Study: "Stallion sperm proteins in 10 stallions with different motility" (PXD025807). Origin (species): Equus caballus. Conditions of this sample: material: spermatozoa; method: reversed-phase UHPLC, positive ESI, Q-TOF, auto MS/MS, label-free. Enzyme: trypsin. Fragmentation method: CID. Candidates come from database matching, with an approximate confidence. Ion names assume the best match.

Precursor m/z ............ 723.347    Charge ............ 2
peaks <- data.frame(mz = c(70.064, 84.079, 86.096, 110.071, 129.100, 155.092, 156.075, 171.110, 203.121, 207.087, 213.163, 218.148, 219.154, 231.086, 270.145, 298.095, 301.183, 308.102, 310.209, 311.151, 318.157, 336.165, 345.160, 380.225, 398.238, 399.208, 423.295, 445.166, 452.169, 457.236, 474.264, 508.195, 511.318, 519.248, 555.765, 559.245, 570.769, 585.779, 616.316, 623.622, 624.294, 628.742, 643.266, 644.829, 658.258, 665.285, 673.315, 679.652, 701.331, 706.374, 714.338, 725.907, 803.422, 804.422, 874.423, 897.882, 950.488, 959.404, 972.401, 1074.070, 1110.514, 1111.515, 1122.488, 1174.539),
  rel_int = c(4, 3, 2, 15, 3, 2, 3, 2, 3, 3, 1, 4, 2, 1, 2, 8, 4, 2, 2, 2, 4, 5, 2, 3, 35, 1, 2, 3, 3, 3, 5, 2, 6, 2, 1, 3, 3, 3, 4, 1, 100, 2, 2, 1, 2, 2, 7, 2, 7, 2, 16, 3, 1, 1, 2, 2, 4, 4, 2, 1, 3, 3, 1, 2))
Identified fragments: 70.064 imm(P), 86.096 imm(L/I), 110.071 imm(H), 129.100 y(1)-H2O, 171.110 a(2), 218.148 y(2), 298.095 int(HC[+57.0215]), 318.157 b(3)-H2O, 336.165 b(3), 445.166 int(HC[+57.0215]F), 457.236 y(5)-NH3, 474.264 y(5), 555.765 y(10)(2+), 624.294 y(11)(2+), 643.266 b(5), 673.315 y(7)-NH3, 714.338 precursor-H2O(2+), 803.422 y(8), 804.422 y(8) iso1, 950.488 y(9), 1110.514 y(10), 1111.515 y(10) iso1
Ranked matches: {"TPHC[+57.0215]FLTDQGAAK": 0.99}
Modified residues: carbamidomethylation on C4
Explained intensity: 59%